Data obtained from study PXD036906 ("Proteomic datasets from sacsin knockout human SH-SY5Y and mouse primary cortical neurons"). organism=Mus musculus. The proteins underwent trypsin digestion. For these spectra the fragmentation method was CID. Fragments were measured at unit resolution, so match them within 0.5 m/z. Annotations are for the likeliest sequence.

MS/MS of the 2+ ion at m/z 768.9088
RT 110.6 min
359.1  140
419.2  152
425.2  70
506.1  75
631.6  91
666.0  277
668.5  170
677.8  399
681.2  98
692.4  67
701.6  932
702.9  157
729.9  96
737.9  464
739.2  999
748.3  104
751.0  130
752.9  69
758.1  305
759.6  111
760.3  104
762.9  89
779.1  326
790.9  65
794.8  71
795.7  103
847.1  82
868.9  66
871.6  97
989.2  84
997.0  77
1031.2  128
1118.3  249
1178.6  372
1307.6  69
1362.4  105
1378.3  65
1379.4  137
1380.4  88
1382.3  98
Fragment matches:
359.1 → b1
419.2 → y3
506.1 → b2
666.0 → b3
751.0 → a4
758.1 → y6
759.6 → p-H2O(2+)
779.1 → b4
989.2 → b6
1031.2 → y8
1118.3 → b7
1178.6 → y9
1362.4 → b9
Assignment: (+229.16)-EFC(+57.02)IPLEMLR
Confidence: 99%
PTMs: a TMT 6/10/11-plex tag on the N-terminus and carbamidomethylation on C3; Intensity explained: 33%; Source protein: Phosphatidylinositol 4-kinase alpha (Pi4ka, E9Q3L2); Location: 324-333; Precursor neutral mass: 1535.803 Da; Residues whose order the peaks leave open: P5-L6, M8-L9